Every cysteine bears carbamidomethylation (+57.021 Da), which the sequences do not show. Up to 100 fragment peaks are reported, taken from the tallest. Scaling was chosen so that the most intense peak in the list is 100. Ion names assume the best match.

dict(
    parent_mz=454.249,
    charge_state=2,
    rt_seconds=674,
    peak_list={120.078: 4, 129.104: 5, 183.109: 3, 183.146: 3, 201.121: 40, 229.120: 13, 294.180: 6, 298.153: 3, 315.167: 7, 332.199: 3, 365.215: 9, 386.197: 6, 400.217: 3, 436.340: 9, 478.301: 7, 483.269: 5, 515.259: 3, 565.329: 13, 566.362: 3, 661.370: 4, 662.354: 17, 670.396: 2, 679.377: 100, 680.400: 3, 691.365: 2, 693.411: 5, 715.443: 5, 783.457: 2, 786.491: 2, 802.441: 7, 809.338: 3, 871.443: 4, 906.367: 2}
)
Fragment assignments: 294.180 is y2 | 365.215 is y3 | 478.301 is y4 | 565.329 is y5 | 679.377 is y6 | 229.120 is b2 | 661.370 is y6-H2O | 662.354 is y6-NH3 | 201.121 is a2 | 315.167 is a3 | 120.078 is imm F
Candidates, best first:
1. DINSIAFK [0.99]
Chemical formula: C41H66N10O13
Intensity explained: 72%
Cleavages seen: 5 of 7
Protein match: DUF3757 domain-containing protein (YA0595_18875, A0AAW4E3I9)
Residues: 68-75
Measured neutral mass: 906.483 Da
Residues whose order the peaks leave open: D1-I2, F7-K8

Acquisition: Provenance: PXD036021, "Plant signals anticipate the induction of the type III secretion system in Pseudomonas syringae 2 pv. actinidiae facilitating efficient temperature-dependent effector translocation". The sample originates from Pseudomonas syringae. The sample: material: culture supernatant (secretome); medium: hrp-inducing minimal medium (HIM). The enzyme used for digestion was trypsin. MS/MS acquired on TripleTOF 5600.